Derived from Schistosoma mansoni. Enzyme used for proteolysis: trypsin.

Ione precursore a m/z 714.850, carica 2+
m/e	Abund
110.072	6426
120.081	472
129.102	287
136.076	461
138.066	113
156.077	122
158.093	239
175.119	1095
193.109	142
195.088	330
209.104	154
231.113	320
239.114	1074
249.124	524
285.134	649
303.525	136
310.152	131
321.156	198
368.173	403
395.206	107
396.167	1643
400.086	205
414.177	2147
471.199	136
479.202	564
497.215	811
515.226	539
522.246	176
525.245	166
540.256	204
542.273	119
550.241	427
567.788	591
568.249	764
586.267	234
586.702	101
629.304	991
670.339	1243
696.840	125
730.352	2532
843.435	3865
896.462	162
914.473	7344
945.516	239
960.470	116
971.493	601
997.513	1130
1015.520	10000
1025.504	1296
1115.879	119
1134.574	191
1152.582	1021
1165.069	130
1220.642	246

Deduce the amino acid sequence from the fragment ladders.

With a charge of 2+, the precursor at m/z 714.850 amounts to 1427.685 Da as a neutral molecule.

y series, reading in from the C-terminus, initial value water plus a proton (19.018):
y1 175.119: +156.101 = R
y3 395.206: +220.087 = possibly G + Y
y4 542.273: +147.067 = F
y5 629.304: +87.031 = S
y6 730.352: +101.048 = T
y7 843.435: +113.083 = L/I
y8 914.473: +71.038 = A
y9 1015.520: +101.047 = T
y10 1152.582: +137.062 = H
The gap from the last y ion to the whole peptide (MH+) is 276.11, which corresponds to possibly E + F

The b ladder begins at 1.007 (a proton) and is read from the N-terminus:
b ion 414.177: +413.170 = an unresolved gap
b ion 515.226: +101.049 = T
b ion 586.267: +71.041 = A

Putting the steps together: <276.11>HTALTSF<220.087>R. This is not a full sequence. Each L may be isoleucine.

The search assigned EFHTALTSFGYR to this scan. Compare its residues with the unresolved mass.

- EF: calculated 276.111, observed 276.11
- GY: calculated 220.085, observed 220.087
Peptide mass: 1427.683 Da (calculated).

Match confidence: 99%
What each peak is:
ion	m/z
y1	175.119
y3	395.206
y4	542.273
y5	629.304
y6	730.352
y7	843.435
y8	914.473
y9	1015.520
y10	1152.582
b3	414.177
b4	515.226
b5	586.267
y1-NH3	158.093
y2-NH3	321.156
y4-NH3	525.245
y8-H2O	896.462
y9-H2O	997.513
y10-H2O	1134.574
y10-H2O++	567.788
b3-H2O	396.167
b4-H2O	497.215
b5-H2O	568.249
a2	249.124
internal HT	239.114
internal FH	285.134
internal HTA	310.152
imm. H	110.072
imm. F	120.081
imm. Y	136.076